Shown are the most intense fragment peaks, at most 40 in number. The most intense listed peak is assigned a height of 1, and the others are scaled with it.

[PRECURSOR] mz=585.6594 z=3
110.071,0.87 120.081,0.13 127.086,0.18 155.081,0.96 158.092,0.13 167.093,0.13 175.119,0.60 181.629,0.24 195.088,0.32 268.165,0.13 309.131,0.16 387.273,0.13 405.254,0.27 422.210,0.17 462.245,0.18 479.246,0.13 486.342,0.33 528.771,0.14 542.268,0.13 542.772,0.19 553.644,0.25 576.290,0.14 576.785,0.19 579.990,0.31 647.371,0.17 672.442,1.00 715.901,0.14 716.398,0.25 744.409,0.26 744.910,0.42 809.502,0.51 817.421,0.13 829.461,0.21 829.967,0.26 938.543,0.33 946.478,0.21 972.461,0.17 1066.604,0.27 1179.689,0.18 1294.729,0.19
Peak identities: y1 +R (175.119), y3 +LV (387.273), y4 +V (486.342), y6 +SV (672.442), y7 +H (809.502), y7^2 (405.254), y8 +E (938.543), y9 +Q (1066.604), y10 +L (1179.689), y11^2 +N (647.371), y12^2 +H (715.901), y13^2 +G (744.409), y15^2 +GI (829.461), b2 +PG (155.081), b3 +I (268.165), b5 +GH (462.245), b6 +N (576.290), b9 +LQE (946.478), b10^2 +H (542.268), y1-17 (158.092), b11-18^2 (576.785), a2 (127.086), p-17^3 (579.990), internal GH-28 (167.093), internal GH (195.088), internal GHN (309.131), immonium H (110.071), y13^2 13C (744.910), y15^2 13C (829.967)
Best hit: PGIGHNLQEHSVVLVR (0.99)
PTMs: none
Chemical formula: C77H127N25O22
Theoretical neutral mass: 1753.9588 Da
Mass error: -1.4 ppm
Explained intensity: 82%
Precursor neutral mass: 1753.956 Da

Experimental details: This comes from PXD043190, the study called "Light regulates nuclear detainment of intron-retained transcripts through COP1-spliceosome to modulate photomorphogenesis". Organism of origin: Arabidopsis thaliana. Recorded for this sample: genotype: DCS1 overexpression (YFP tag); treatment: immunoprecipitation bait DCS1 (YFP tag). Digested with trypsin. Fragment spectra were generated by HCD and measured on Orbitrap Fusion.